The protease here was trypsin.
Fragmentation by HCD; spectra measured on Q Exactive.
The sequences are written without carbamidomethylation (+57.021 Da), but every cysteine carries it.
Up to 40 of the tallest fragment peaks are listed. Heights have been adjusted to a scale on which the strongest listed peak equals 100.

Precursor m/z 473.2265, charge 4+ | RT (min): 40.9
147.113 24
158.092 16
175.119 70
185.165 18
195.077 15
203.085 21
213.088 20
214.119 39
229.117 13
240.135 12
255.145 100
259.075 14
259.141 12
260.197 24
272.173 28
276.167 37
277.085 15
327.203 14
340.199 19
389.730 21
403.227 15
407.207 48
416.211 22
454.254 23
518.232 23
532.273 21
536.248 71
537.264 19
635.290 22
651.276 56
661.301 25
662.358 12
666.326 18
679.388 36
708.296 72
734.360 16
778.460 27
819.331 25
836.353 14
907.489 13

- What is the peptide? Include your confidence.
  1. KIHGGSVVEM(+15.99)QGDEMTR (confidence 0.99)

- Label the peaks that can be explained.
  158.092  y1-NH3
175.119  y1
229.117  VE internal
259.075  EM(+15.99)-H2O internal
259.141  y2-NH3
276.167  y2
277.085  EM(+15.99) internal
340.199  b7^2
389.730  b8^2
407.207  y3
454.254  b9^2
518.232  y4-H2O
536.248  y4
651.276  y5
662.358  b7-NH3
679.388  b7
708.296  y6
778.460  b8
819.331  y7-NH3
836.353  y7
907.489  b9